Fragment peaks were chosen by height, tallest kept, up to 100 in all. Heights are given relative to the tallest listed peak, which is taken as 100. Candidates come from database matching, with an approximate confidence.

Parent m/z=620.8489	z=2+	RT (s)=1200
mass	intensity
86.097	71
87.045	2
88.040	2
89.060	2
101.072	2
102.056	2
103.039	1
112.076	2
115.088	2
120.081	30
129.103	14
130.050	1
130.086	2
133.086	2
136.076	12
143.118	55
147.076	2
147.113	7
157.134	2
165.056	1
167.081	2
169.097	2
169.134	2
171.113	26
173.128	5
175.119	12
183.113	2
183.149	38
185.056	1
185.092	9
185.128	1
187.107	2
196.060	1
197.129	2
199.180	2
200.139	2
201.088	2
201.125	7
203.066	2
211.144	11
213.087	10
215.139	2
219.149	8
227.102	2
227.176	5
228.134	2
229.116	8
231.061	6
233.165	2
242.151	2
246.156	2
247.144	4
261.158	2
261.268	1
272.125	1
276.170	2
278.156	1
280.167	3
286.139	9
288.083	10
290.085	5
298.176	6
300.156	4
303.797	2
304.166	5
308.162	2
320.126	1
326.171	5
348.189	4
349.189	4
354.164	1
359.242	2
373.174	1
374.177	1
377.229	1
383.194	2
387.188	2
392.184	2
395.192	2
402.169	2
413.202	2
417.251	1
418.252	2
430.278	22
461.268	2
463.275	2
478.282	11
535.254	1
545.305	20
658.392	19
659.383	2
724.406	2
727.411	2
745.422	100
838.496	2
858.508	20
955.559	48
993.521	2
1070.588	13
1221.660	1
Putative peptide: GIDPISLDALAR (prob. 99%)
Chemical formula: C54H93N15O18 | Intensity explained: 72% | Order taken from the database: G1-I2
What each peak is: y1+ 175.119; y2+ 246.156; y3+ 359.242; y4+ 430.278; y5+ 545.305; y6+ 658.392; y7+ 745.422; y8+ 858.508; y9+ 955.559; y9++ 478.282; y10+ 1070.588; b2+ 171.113; b3+ 286.139; b4+ 383.194; y7-H2O+ 727.411; a2+ 143.118; internal-AL-CO 157.134; internal-IS-CO 173.128; internal-IS-H2O 183.113; internal-PI-CO 183.149; internal-DP-CO 185.092; internal-AL 185.128; internal-IS 201.125; internal-PI 211.144; internal-DP 213.087; internal-PIS-H2O 280.167; internal-PIS 298.176; internal-LDA 300.156; internal-IDP 326.171; internal-SLDA 387.188; internal-DPIS 413.202; Imm-L/I 86.097; Imm-D 88.040

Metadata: Recorded for this sample: organism: Anoplocephala perfoliata; material: excretory-secretory products (culture supernatant of adult worms); medium: supplemented DMEM; time: 5 h in vitro maintenance. The sample was digested using trypsin. Analysis was carried out on Q Exactive HF.